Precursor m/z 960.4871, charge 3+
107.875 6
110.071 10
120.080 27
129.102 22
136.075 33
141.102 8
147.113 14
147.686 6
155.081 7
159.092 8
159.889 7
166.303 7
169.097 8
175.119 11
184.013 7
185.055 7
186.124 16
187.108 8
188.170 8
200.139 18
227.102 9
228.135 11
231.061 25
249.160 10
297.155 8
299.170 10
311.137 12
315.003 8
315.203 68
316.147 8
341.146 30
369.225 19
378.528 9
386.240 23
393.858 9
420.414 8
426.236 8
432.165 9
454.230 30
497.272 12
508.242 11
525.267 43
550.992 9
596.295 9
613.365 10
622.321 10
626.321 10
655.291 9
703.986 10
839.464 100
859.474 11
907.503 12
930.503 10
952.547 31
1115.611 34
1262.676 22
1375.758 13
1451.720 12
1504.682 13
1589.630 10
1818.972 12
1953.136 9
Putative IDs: {"DDLDNTM[Oxidation]SLLGKNALFYLPENLAPAK": "90%"}
Matched intensity: 67%; Bond coverage: 10 of 25; Stretches of unproven order: L3-A14, P19-E20, N21-L22, P24-A25
Matched peaks: 120.08 immonium F, 129.10 y1-H2O, 136.08 immonium Y, 141.10 internal-AP-CO, 147.11 y1, 169.10 internal-AP, 186.12 internal-GK, 200.14 y2-H2O, 227.10 internal-PE, 228.14 internal-NL, 231.06 b2, 299.17 internal-NAL, 311.14 internal-FY, 315.20 y3, 316.15 a3, 341.15 internal-PEN, 386.24 y4, 454.23 internal-LPEN, 525.27 internal-PENLA, 613.37 y6, 622.32 internal-PENLAP, 839.46 y8, 952.55 y9, 1115.61 y10, 1262.68 y11, 1375.76 y12, 1504.68 b14

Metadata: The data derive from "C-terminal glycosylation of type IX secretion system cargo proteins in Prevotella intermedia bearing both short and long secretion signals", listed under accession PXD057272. The sample was prepared from Prevotella intermedia ATCC 25611 = DSM 20706. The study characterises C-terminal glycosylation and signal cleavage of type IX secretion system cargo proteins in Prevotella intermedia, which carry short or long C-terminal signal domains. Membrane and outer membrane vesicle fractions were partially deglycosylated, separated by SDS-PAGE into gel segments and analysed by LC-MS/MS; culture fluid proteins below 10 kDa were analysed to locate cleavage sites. The sample: strain: ATCC 25611; medium: brain-heart infusion and tryptic soy broth with hemin, vitamin K and cysteine; time: 24 h growth. For digestion, trypsin was used. MS/MS acquired on Orbitrap Fusion Lumos.